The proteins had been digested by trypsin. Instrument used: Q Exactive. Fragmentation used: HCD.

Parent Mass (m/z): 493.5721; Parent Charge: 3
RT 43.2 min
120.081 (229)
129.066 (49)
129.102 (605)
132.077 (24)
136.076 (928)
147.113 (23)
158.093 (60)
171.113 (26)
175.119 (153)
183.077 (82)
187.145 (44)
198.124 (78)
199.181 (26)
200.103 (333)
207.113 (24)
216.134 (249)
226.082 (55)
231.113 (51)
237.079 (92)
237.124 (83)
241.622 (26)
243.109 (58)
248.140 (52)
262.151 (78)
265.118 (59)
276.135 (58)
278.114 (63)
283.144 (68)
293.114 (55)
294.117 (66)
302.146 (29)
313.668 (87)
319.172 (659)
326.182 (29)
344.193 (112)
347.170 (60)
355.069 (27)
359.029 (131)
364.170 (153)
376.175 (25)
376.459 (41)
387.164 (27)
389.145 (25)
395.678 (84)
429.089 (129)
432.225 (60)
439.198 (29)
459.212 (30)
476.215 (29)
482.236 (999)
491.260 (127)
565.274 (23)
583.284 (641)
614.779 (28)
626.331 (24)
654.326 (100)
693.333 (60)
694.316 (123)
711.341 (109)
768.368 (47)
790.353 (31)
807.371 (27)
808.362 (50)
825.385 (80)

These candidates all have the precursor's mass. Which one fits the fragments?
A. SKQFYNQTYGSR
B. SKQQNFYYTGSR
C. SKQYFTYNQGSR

Answer: A

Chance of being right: 0.99
Ion assignments:
120.081: imm. F
136.076: imm. Y
158.093: y(1)-NH3
175.119: y(1)
198.124: b(2)-H2O
216.134: b(2)
237.124: internal TY-CO
241.622: y(4) 2+
243.109: internal NQ
248.140: internal QF-CO
262.151: y(2)
265.118: internal TY
276.135: internal QF
278.114: internal YN
302.146: y(3)-NH3
319.172: y(3)
326.182: b(3)-H2O
344.193: b(3)
347.170: y(6)-H2O 2+
376.175: b(6)-NH3 2+
439.198: internal QFY
482.236: y(4)
491.260: b(4)
565.274: y(5)-H2O
583.284: y(5)
626.331: a(5)
654.326: b(5)
693.333: y(6)-H2O
694.316: y(6)-NH3
711.341: y(6)
768.368: b(6)
807.371: y(7)-H2O
808.362: y(7)-NH3
825.385: y(7)